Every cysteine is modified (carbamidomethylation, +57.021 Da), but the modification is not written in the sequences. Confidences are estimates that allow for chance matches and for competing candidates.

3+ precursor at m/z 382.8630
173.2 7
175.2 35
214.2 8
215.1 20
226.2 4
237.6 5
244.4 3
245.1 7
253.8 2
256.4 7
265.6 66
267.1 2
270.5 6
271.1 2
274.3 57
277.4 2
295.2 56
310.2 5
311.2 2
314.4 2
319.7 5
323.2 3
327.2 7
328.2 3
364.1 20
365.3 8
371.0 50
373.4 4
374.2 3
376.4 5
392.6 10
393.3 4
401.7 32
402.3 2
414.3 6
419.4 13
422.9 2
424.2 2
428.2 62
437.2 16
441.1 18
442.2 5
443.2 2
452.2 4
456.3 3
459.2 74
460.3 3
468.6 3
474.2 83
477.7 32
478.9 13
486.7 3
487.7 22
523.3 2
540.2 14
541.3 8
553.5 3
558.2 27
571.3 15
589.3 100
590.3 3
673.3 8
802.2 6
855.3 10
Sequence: ATATNVDEAVR (0.99)
Mods: none
Formula: C46H79N15O19
Calculated mass: 1145.5677 Da
Bonds covered: 7 of 10
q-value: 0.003
Order not shown by the fragments: A1-T2, T4-N5, E8-A9
Interpreted peaks: 175.2 (y1); 226.2 (b3-H2O); 274.3 (y2); 295.2 (y5^2+); 392.6 (b8-H2O^2+ or y7-H2O^2+); 401.7 (y7^2+ or b8^2+); 428.2 (b9-H2O^2+); 437.2 (b9^2+); 441.1 (b5-H2O); 452.2 (y8^2+); 456.3 (y4-H2O); 459.2 (b5); 460.3 (b5 isotope); 474.2 (y4); 477.7 (b10-H2O^2+); 486.7 (b10^2+); 487.7 (y9^2+); 540.2 (b6-H2O); 558.2 (b6); 571.3 (y5-H2O); 589.3 (y5); 590.3 (y5 isotope); 673.3 (b7); 855.3 (b9-H2O)

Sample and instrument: Sample species: Arabidopsis thaliana. The enzyme used for digestion was trypsin. Measured on LTQ Orbitrap (CID). Expect fragment mass errors of up to 0.5 m/z.